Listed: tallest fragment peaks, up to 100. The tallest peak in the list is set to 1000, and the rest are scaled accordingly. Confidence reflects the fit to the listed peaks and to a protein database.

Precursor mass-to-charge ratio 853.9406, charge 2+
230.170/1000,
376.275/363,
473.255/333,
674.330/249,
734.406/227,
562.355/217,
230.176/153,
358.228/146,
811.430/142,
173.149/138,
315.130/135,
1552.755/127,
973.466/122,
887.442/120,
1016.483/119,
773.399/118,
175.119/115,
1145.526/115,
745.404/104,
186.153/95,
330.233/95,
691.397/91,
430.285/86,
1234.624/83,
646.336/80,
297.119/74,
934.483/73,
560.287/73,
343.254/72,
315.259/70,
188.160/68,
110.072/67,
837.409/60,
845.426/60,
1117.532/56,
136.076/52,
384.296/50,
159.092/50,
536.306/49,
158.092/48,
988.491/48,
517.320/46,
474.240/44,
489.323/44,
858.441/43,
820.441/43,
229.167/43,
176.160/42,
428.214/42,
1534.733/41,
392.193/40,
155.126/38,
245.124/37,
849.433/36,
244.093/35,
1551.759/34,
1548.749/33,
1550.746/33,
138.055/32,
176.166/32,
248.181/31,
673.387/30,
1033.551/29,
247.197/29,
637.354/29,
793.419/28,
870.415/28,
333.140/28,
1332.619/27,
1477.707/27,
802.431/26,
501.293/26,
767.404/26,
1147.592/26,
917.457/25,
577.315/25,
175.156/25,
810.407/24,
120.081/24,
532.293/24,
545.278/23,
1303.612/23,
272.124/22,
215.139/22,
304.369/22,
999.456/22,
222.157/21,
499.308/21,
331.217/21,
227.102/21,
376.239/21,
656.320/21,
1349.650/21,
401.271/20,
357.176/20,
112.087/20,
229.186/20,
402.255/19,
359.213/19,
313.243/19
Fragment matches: 376.275 y1 +K[TMT6plex] | 562.355 y2 +W | 691.397 y3 +E | 820.441 y4 +E | 934.483 y5 +N | 1033.551 y6 +V | 1147.592 y7 +N | 1234.624 y8 +S | 1349.650 y9 +D | 358.228 b1 +[TMT6plex]-Q | 473.255 b2 +D | 560.287 b3 +S | 674.330 b4 +N | 773.399 b5 +V | 887.442 b6 +N | 1016.483 b7 +E | 1145.526 b8 +E | 673.387 y3-H2O | 802.431 y4-H2O | 917.457 y5-NH3 | 1332.619 y9-NH3 | 656.320 b4-H2O | 870.415 b6-NH3 | 999.456 b7-NH3 | 330.233 a1 | 532.293 a3 | 646.336 a4 | 745.404 a5 | 988.491 a7 | 1117.532 a8 | 845.426 p-NH3^2 | 159.092 imm(W) | 230.170 whole tag
Interpretation: [TMT6plex]-QDSNVNEEWK[TMT6plex]
Conf.: firm, 99%
Modified residues: a TMT 6/10/11-plex tag on the N-terminus and a TMT 6/10/11-plex tag on K10
Chemical formula: C68[13C]8H117N17[15N]2O25
Calculated monoisotopic mass: 1705.8677 Da
Explained intensity: 54%
Cleavages seen: 9 of 9
Source protein: Phosphoinositide 3-kinase regulatory subunit 4 (PIK3R4, Q99570)
Taxon: Homo sapiens
Observed mass: 1705.867 Da

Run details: Sample origin: Homo sapiens. The sample: run type: fraction series; material: cells; fraction: 2. Digestion protease: trypsin. Acquisition: HCD on Q Exactive HF.